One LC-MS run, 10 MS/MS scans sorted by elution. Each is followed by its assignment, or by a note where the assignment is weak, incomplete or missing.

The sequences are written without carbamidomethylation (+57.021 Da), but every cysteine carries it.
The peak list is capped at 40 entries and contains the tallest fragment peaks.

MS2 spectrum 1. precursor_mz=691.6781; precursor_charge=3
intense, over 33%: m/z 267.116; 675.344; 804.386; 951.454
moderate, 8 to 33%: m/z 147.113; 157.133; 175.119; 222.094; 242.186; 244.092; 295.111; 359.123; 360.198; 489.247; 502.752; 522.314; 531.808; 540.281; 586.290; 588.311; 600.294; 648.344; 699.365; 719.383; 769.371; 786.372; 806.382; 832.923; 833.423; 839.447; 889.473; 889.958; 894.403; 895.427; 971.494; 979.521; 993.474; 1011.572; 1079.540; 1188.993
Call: MYLKNEDVKFESVENAR picked at isotope +1 [99%]
Theoretical neutral mass: 2071.0044 Da
Protein: Cupin domain protein (ANACAC_02820, B0MH58)
Peak annotations: 175.119 = y_1; 360.198 = y_3; 489.247 = y_4; 588.311 = y_5; 675.344 = y_6; 804.386 = y_7; 951.454 = y_8; 1079.540 = y_9; 540.281 = y_9^2; 832.923 = y_14^2; 295.111 = b_2; 894.403 = b_7; 993.474 = b_8; 786.372 = y_7-18; 267.116 = a_2; 242.186 = internal LK; 244.092 = internal NE; 359.123 = internal NED; 833.423 = y_14^2 isotope

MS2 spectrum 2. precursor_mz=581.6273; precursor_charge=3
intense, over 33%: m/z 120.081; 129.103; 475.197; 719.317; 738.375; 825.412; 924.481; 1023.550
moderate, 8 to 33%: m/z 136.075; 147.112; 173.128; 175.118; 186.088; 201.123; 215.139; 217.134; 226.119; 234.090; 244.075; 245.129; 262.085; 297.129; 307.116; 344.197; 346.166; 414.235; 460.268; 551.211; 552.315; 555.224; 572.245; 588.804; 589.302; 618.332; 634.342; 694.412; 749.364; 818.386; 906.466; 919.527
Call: CTVNPFVVSGENYKK picked at isotope +1 [99%]
Theoretical neutral mass: 1740.8505 Da
Protein: Pyridine nucleotide-disulfide oxidoreductase (ANACAC_01731, B0MDT8)
Peak annotations: 147.112 = y_1; 552.315 = y_4; 738.375 = y_6; 825.412 = y_7; 924.481 = y_8; 1023.550 = y_9; 634.342 = y_11^2; 262.085 = b_2; 475.197 = b_4; 572.245 = b_5; 719.317 = b_6; 818.386 = b_7; 129.103 = y_1-18; 906.466 = y_8-18; 244.075 = b_2-18; 555.224 = b_5-17; 234.090 = a_2; 173.128 = internal TV-28; 201.123 = internal TV; 217.134 = internal PF-28; 245.129 = internal PF; 344.197 = internal PFV; 120.081 = imm F; 136.075 = imm Y

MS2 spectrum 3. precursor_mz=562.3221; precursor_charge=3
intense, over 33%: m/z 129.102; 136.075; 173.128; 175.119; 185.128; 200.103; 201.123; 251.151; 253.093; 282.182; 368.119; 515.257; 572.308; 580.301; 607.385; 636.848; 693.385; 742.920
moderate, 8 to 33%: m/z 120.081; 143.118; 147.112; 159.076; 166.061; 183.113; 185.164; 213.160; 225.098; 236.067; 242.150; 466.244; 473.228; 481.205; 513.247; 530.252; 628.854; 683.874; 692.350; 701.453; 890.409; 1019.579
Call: VTVLIATGFH[+15.9949]RPTTR [20%]; else VTVLIATGFHRP[+15.9949]TTR [15%]
Too few site-determining ions to place the modification firmly.
Peak annotations for the first candidate: 175.119 = y_1; 580.301 = y_10^2; 636.848 = y_11^2; 693.385 = y_12^2; 742.920 = y_13^2; 201.123 = b_2; 183.113 = b_2-18; 282.182 = b_3-18; 173.128 = a_2; 120.081 = imm F

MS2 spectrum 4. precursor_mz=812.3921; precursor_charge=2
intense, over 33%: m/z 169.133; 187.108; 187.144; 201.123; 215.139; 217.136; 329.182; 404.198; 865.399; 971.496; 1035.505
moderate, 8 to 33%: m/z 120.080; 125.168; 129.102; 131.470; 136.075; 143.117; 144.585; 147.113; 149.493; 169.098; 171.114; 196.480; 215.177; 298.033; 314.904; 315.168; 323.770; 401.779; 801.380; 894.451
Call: TLNMQGLNVTM[+15.9949]PCK picked at isotope +1 [99%]
Theoretical neutral mass: 1621.7626 Da
Protein: Shikimate dehydrogenase (NADP(+)) (aroE, B0ME96)
Peak annotations: 147.113 = y_1; 404.198 = y_3; 865.399 = y_7; 1035.505 = y_9; 215.139 = b_2; 329.182 = b_3; 971.496 = b_9; 129.102 = y_1-18; 187.144 = a_2; 143.117 = internal GL-28; 171.114 = internal GL; 201.123 = internal VT; 315.168 = internal NVT

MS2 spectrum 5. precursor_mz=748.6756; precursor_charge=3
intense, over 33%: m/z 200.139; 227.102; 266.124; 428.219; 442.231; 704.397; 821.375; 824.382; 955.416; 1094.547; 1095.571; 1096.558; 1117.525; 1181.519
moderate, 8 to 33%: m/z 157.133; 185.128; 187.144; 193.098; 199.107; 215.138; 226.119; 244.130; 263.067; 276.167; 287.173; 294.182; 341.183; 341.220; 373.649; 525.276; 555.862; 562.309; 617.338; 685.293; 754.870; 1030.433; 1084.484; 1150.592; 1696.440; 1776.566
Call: SPSVATYDLQ[+0.9840]PEMSAM[+15.9949]EVGSK [65%]; else SPSVATYDLQPEMSAM[+15.9949]EVGSK picked at isotope +1 [20%]
The 1 Da shift has two readings: isotope or deamidation.
Protein: 2,3-bisphosphoglycerate-independent phosphoglycerate mutase (gpmI, B0MGC9)
Peak annotations for the first candidate: 824.382 = y_8; 955.416 = y_9; 1084.484 = y_10; 1181.519 = y_11; 442.231 = b_5; 821.375 = b_8; 1117.525 = y_11-64; 525.276 = b_6-18; 244.130 = a_3

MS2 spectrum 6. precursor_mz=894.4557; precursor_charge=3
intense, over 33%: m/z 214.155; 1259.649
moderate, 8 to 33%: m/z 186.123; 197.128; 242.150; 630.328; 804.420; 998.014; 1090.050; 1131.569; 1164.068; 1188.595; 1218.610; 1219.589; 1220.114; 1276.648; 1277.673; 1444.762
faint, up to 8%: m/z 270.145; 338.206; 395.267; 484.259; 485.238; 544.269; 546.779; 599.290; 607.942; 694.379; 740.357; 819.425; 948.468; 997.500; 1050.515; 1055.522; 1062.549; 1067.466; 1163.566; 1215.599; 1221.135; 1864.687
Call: QILM[+15.9949]GGASIDAYGKPLTEETLETAR picked at isotope +1 [90%]
Theoretical neutral mass: 2679.3425 Da
Protein: 3-isopropylmalate dehydrogenase (leuB, B0MCE2)
Peak annotations: 819.425 = y_7; 948.468 = y_8; 1259.649 = y_11; 630.328 = y_11^2; 694.379 = y_12^2; 1444.762 = y_13; 804.420 = y_14^2; 997.500 = y_18^2; 1090.050 = y_21^2; 1163.566 = y_22^2; 1220.114 = y_23^2; 1276.648 = y_24^2; 242.150 = b_2; 1131.569 = y_22-64^2; 338.206 = b_3-17; 484.259 = b_4-18; 485.238 = b_4-17; 599.290 = b_6-17; 1055.522 = b_11-18; 214.155 = a_2; 186.123 = internal GK; 1164.068 = y_22^2 isotope

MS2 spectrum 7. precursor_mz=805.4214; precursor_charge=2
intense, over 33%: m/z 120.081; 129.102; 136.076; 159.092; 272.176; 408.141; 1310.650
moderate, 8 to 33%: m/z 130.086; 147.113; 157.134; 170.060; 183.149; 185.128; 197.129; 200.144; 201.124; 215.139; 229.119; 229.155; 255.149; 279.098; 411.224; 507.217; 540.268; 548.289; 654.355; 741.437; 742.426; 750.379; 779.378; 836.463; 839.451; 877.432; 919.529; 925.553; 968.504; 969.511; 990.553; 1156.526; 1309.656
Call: WINNLESVIETYK picked at isotope +1 [90%]
Theoretical neutral mass: 1607.8195 Da
Protein: CDP-glycerol:poly(Glycerophosphate) glycerophosphotransferase (ANACAC_00191, B0M989)
Peak annotations: 147.113 = y_1; 411.224 = y_3; 540.268 = y_4; 839.451 = y_7; 968.504 = y_8; 1309.656 = y_11; 129.102 = y_1-18; 130.086 = y_1-17; 272.176 = a_2; 136.076 = imm Y; 159.092 = imm W; 969.511 = y_8 isotope; 1310.650 = y_11 isotope

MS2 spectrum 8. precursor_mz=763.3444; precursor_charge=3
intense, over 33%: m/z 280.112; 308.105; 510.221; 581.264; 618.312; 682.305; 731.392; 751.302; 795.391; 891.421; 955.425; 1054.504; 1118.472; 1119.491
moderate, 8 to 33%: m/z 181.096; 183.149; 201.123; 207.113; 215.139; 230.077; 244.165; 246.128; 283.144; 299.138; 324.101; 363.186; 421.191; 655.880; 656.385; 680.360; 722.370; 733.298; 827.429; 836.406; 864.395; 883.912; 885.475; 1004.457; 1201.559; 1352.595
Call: CFITN[+0.9840]GGIASFYCITAM[+15.9949]TDK picked at isotope +1 [90%]
Theoretical neutral mass: 2286.0007 Da
Protein: Acyl-CoA dehydrogenase, C-terminal domain protein (ANACAC_01346, B0MCQ4)
Peak annotations: 363.186 = y_3; 510.221 = y_4; 581.264 = y_5; 682.305 = y_6; 795.391 = y_7; 955.425 = y_8; 1118.472 = y_9; 1352.595 = y_11; 308.105 = b_2; 421.191 = b_3; 751.302 = b_7; 864.395 = b_8; 618.312 = y_6-64; 731.392 = y_7-64; 891.421 = y_8-64; 1201.559 = y_10-64; 733.298 = b_7-18; 1004.457 = b_10-18; 280.112 = a_2; 215.139 = internal IT; 230.077 = internal N[+0.9840]GG; 324.101 = internal YC

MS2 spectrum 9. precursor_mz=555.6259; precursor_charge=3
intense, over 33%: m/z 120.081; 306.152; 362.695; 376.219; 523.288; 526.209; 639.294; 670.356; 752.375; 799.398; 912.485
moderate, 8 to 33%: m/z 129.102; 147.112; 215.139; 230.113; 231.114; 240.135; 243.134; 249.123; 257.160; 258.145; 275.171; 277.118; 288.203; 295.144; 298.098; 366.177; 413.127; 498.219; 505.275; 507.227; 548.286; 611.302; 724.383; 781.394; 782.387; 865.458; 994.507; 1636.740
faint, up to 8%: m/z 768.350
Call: LDHCLLLEFFTQK picked at isotope +1 [99%]
Theoretical neutral mass: 1662.8440 Da
Protein: Acetylglutamate kinase (argB, B0MCG0)
Peak annotations: 147.112 = y_1; 275.171 = y_2; 376.219 = y_3; 523.288 = y_4; 670.356 = y_5; 799.398 = y_6; 912.485 = y_7; 366.177 = b_3; 526.209 = b_4; 639.294 = b_5; 752.375 = b_6; 865.458 = b_7; 994.507 = b_8; 129.102 = y_1-18; 257.160 = y_2-18; 258.145 = y_2-17; 505.275 = y_4-18; 781.394 = y_6-18; 724.383 = a_6; 215.139 = internal LE-28; 230.113 = internal TQ; 231.114 = internal FT-18; 243.134 = internal LE; 249.123 = internal FT; 277.118 = internal EF; 295.144 = internal FF; 298.098 = internal HC; 413.127 = internal DHC; 120.081 = imm F

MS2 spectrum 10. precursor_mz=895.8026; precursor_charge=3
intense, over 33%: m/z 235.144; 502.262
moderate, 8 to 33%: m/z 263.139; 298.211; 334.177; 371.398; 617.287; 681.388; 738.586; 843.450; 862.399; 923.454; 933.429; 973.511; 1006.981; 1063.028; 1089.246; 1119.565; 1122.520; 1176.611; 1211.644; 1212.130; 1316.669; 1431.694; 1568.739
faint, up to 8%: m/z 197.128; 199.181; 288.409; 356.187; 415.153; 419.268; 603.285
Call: YVALLIDTLNHN[+0.9840]GSISELLDPTER picked at isotope +1 [90%]
Theoretical neutral mass: 2683.3705 Da
Protein: ribose-phosphate diphosphokinase (prs, B0MG66)
Peak annotations: 502.262 = y_4; 617.287 = y_5; 843.450 = y_7; 1316.669 = y_12; 1431.694 = y_13; 1568.739 = y_14; 1063.028 = y_19^2; 1119.565 = y_20^2; 263.139 = b_2; 334.177 = b_3; 235.144 = a_2; 298.211 = internal ALL

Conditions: Organisms in this study: Anaerostipes caccae and Pseudoramibacter alactolyticus. Proteolysis: trypsin. MS instrument: Q Exactive | fragmentation: HCD.